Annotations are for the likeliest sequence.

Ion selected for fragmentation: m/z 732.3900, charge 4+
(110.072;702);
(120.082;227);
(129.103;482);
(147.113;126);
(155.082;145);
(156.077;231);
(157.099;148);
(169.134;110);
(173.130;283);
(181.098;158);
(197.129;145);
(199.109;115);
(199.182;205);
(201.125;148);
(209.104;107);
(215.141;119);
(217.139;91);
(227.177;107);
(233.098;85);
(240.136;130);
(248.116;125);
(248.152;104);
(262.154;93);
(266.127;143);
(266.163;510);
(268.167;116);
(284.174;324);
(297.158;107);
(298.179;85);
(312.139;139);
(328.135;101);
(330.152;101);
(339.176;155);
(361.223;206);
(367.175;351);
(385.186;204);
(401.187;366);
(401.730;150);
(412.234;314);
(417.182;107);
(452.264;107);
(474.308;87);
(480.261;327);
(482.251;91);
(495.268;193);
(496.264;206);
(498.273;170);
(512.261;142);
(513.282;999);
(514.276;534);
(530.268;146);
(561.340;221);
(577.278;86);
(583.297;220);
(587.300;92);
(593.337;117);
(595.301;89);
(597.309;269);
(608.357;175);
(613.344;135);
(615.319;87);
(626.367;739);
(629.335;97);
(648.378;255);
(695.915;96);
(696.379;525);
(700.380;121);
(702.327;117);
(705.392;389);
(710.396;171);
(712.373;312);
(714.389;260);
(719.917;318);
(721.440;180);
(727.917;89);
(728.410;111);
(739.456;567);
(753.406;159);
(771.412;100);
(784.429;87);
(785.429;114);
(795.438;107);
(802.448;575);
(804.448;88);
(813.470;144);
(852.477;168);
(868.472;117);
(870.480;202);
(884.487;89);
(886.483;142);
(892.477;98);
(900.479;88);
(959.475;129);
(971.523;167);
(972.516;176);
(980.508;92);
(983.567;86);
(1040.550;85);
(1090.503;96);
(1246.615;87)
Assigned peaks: y1 at 147.113 | y2 at 284.174 | y4 at 412.234 | y5 at 513.282 | y6 at 626.367 | y7 at 739.456 | y13++ at 727.917 | y14++ at 785.429 | y16++ at 900.479 | b2 at 197.129 | b3 at 298.179 | b6 at 613.344 | b7 at 714.389 | b8 at 813.470 | b9 at 870.480 | y1-H2O at 129.103 | y2-H2O at 266.163 | y5-H2O at 495.268 | y6-H2O at 608.357 | y7-H2O at 721.440 | y7-H2O++ at 361.223 | y13-CH4SO++ at 695.915 | b5-H2O at 482.251 | b7-H2O at 696.379 | b8-H2O at 795.438 | b9-H2O at 852.477 | a2 at 169.134 | internal-GAH at 266.127 | internal-PTM-H2O at 312.139 | internal-PTM at 330.152 | internal-TGAH at 367.175 | internal-PTMA at 401.187 | internal-VMDA at 417.182 | internal-PTMAL at 514.276 | internal-PTMALT at 615.319 | imm. H at 110.072
Rank 1: VPTMALTVGVGTVMDAREVM(ox)ILITGAHK (uncertain, 45%) or VPTMALTVGVGTVM(ox)DAREVMILITGAHK (uncertain, 40%)
Positional isomers that this scan does not fully resolve.
Neutral mass: 2925.531 Da

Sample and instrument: Species: Homo sapiens. Enzymatic digestion was performed using trypsin. How were the ions fragmented? By HCD.